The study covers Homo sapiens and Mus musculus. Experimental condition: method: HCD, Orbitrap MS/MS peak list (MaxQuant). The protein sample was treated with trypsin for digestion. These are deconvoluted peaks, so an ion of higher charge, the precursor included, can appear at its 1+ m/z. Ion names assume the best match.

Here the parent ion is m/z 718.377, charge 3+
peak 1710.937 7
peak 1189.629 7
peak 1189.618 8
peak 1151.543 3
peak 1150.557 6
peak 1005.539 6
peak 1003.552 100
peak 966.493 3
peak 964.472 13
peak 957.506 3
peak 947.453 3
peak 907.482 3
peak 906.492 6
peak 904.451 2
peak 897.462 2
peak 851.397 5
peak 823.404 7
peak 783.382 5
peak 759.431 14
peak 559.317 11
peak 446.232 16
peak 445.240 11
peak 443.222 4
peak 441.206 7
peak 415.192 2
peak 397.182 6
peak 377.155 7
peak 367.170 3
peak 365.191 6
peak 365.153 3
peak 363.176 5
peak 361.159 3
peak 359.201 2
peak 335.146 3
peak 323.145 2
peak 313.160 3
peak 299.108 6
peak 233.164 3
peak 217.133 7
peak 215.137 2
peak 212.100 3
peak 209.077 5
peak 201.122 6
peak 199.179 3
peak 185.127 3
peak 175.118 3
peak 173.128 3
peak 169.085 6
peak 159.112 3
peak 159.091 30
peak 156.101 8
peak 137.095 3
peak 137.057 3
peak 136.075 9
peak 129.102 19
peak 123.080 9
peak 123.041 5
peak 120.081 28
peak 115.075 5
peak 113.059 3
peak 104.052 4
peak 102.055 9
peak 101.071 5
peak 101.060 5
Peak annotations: y1 +R 175.118, y3 +SP 359.201, y4 +S 446.232, y5 +L 559.317, y6 +K[Lactyl] 759.431, y7 +F 906.492, y8 +P 1003.552, y9 +W 1189.629, b7 851.397, b8 +L 964.472, b9 +W 1150.557, y7-NH3^2 445.240, b8-NH3 947.453, a7 823.404, int. LS-CO 173.128, int. LS 201.122, int. KEAN 443.222, imm E 102.055, imm F 120.081, imm W 159.091
Sequence: FKEANNFLWPFK[Lactyl]LSSPR [75%]; or other [25%]
Measured neutral mass: 2152.109 Da